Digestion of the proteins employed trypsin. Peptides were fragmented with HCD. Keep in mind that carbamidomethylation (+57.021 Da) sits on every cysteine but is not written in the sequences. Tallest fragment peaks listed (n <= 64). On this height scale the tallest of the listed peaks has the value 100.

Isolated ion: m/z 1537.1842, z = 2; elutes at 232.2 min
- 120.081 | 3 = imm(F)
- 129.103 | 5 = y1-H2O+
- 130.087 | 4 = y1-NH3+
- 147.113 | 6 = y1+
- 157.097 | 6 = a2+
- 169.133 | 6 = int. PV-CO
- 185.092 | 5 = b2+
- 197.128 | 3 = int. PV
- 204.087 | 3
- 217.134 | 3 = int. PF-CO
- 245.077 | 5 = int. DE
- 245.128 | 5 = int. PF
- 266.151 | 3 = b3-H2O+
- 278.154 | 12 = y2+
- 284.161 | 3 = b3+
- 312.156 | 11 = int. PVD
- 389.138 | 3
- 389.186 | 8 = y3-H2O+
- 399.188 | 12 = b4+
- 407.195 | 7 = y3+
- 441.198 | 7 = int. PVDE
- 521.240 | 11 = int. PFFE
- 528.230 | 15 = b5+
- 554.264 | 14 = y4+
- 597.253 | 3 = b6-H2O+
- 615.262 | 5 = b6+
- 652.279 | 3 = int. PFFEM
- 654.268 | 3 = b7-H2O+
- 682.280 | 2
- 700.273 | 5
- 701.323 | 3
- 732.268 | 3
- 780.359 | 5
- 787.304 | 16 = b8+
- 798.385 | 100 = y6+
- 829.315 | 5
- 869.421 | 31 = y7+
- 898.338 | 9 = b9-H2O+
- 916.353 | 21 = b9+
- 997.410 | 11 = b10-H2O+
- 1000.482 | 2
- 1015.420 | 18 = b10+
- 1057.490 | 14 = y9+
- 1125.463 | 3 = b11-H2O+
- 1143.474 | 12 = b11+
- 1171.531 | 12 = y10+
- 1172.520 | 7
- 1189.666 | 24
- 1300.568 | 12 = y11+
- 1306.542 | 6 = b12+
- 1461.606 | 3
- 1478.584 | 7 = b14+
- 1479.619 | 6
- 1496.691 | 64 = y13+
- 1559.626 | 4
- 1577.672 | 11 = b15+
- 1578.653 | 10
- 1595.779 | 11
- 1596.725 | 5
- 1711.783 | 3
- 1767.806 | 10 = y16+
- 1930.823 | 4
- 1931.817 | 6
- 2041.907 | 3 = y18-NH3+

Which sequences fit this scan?
SPVDESGDEVQYGDVPVENGMAPFFEMK
Estimated probability: 99%

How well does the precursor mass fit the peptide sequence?
Theory gives m/z 1537.1757; the error is then +5.5 ppm.